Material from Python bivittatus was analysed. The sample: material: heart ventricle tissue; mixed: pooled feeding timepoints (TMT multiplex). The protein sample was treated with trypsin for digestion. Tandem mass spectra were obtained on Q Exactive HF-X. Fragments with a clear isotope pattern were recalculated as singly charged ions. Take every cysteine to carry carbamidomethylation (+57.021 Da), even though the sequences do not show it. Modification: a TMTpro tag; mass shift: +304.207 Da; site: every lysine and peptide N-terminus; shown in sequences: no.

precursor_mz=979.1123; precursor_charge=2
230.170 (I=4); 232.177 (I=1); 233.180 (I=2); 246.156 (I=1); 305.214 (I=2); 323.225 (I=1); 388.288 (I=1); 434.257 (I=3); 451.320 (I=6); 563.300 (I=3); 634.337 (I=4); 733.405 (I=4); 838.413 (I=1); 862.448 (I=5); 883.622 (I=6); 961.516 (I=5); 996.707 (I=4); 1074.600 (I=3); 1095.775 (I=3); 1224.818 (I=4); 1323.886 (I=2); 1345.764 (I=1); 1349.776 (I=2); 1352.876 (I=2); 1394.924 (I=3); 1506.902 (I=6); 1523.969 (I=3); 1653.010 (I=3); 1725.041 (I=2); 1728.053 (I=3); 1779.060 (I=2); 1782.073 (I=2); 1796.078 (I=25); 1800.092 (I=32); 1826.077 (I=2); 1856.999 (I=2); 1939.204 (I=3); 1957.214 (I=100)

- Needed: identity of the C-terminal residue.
  Lysine, written K.

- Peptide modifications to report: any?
  None to report.

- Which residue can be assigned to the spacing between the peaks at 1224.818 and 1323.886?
  The gap equals 99.068 and corresponds to valine (V), which has a residue mass of 99.068.

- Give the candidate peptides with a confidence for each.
  EEAVEVLKK (very strong, 99%)

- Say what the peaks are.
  {"tag ion": 305.214, "b1": 434.257, "y1": 451.320, "b2": 563.300, "b3": 634.337, "b4": 733.405, "b5": 862.448, "y2": 883.622, "b6": 961.516, "y3": 996.707, "b7": 1074.600, "y4": 1095.775, "y5": 1224.818, "y6": 1323.886, "y7": 1394.924, "b8": 1506.902, "y8": 1523.969, "p": 1957.214}

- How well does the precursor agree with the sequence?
  theoretical_mz=979.1111; error=+1.2 ppm.

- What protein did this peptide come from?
  Proteasome subunit beta (PSMB2, A0A9F2QX60), residues 154 to 162.

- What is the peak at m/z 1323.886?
  The m/z 1323.886 peak is y6, meaning the last 6 residues (VEVLKK), charge 1+.